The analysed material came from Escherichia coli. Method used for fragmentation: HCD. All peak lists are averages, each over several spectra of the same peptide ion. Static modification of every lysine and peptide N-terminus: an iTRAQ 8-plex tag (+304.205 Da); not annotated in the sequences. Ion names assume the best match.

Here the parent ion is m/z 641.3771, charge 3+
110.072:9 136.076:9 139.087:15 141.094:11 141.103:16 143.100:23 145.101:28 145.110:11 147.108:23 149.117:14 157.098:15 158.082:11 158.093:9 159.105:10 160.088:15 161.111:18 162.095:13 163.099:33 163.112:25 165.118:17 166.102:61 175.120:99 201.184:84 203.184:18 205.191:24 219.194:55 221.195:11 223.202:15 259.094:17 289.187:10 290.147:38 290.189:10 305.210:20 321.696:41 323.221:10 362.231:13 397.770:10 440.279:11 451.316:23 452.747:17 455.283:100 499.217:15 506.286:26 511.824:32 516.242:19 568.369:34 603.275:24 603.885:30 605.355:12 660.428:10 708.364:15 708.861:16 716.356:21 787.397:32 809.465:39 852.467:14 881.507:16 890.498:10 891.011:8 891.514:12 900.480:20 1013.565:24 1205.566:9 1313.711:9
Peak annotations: y1 +R at 175.120; y2 +D at 290.147; y4 +PE at 516.242; y5 +S at 603.275; y6 +L at 716.356; y7 +A at 787.397; y8 +L at 900.480; y9 +L at 1013.565; b1 +G at 362.231; b2 2+ +K at 397.770; b3 2+ +D at 455.283; b4 2+ +L at 511.824; b5 2+ +L at 568.369; b6 2+ +A at 603.885; b7 2+ +L at 660.428; y1-NH3 at 158.093; y4-NH3 at 499.217; intact tag at 305.210
Possible sequences:
* GKDLLALSPEDR, probability 99%
Mods: only the fixed ones
Formula: C70[13C]14H144N22[15N]2O26
Theoretical neutral mass: 1921.1094 Da
Cleavages seen: 10 of 11